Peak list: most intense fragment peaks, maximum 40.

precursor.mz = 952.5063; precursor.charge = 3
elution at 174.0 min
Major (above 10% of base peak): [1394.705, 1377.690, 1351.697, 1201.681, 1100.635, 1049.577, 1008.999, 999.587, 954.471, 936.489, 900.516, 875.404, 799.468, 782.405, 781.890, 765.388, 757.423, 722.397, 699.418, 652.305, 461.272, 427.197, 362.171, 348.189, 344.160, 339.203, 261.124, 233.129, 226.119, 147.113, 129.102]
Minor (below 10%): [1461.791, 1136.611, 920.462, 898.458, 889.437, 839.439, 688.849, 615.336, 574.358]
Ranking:
1) IAESNHIK(carb)LSGSNPYTTVTPQIINSK - 0.50
2) (carb)-IAESNHIKLSGSNPYTTVTPQIINSK - 0.45
Same sequence; the site is what is uncertain.
Source protein: Alpha-actinin-4 (ACTN4, O43707)
Residues: 597-622
Taxon: Homo sapiens
Measured neutral mass: 2854.497 Da
Fragment ions, assuming the first: 900.52 is y8, 799.47 is y7, 233.13 is internal PY-CO, 1201.68 is y11, 1100.64 is y10, 999.59 is y9, 1394.71 is b13, 461.27 is y4, 348.19 is y3, 261.12 is internal PY, 344.16 is internal PYT-H2O, 765.39 is b7, 936.49 is b8, 652.31 is b6, 1049.58 is b9, 129.10 is y1-H2O, 362.17 is internal PYT, 722.40 is y13-H2O^2+, 339.20 is internal PQI, 147.11 is y1, 226.12 is internal PQ, 1377.69 is b13-NH3, 688.85 is b13-H2O^2+, 574.36 is y5, 1461.79 is y13, 1136.61 is b10

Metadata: This sample is of Homo sapiens origin. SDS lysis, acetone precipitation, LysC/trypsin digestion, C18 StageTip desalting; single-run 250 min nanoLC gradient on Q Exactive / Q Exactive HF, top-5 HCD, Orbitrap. Experimental condition: material: cell line; strain: KURAMOCHI. Digestion was done with trypsin. The method of fragmentation was HCD.